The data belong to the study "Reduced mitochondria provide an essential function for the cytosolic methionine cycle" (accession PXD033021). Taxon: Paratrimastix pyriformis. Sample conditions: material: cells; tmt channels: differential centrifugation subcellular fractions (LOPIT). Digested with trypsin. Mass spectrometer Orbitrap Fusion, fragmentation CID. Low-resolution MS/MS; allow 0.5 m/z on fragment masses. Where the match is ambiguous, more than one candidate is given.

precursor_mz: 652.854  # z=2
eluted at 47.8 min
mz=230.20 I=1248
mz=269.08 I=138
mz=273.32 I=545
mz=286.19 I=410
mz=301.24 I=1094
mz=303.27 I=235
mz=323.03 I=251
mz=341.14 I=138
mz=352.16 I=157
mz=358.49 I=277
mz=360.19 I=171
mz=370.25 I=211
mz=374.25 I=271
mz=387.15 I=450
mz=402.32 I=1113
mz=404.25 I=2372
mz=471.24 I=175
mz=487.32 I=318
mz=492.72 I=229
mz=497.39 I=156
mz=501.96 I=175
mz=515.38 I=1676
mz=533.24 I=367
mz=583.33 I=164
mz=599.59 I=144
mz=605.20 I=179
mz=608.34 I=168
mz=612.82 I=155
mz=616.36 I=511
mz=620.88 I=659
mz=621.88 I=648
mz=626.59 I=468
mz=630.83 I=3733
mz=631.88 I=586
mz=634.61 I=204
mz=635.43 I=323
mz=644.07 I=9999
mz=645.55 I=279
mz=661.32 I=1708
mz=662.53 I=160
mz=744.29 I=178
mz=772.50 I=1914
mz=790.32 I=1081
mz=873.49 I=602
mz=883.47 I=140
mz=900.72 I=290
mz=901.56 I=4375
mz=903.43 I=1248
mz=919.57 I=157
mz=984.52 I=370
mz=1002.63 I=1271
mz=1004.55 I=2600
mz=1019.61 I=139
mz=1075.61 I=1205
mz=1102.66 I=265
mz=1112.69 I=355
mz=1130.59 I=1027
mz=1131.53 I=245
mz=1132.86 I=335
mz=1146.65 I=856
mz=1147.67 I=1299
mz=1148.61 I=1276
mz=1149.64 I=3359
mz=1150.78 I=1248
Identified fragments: 303.27 (y2 +QR) | 404.25 (y3 +T) | 533.24 (y4 +E) | 661.32 (y5 +Q) | 790.32 (y6 +E) | 903.43 (y7 +L) | 1004.55 (y8 +T) | 301.24 (b1 +(tmt)-A) | 402.32 (b2 +T) | 515.38 (b3 +L) | 772.50 (b5 +EQ) | 901.56 (b6 +E) | 1002.63 (b7 +T) | 1130.59 (b8 +Q) | 286.19 (y2-NH3) | 497.39 (b3-H2O) | 883.47 (b6-H2O) | 984.52 (b7-H2O) | 1112.69 (b8-H2O) | 273.32 (a1) | 374.25 (a2) | 487.32 (a3) | 616.36 (a4) | 873.49 (a6) | 1102.66 (a8) | 644.07 (precursor-H2O^2+) | 1131.53 (b8 iso1)
Best candidate: (tmt)-ATLEQETQR - 99%
Matched intensity: 62%; Bond coverage: 8 of 8; Protein: Coiled-coil domain-containing protein (DUF2037) (PAPYR_3287, A0ABQ8UQC3); Precursor neutral mass: 1303.693 Da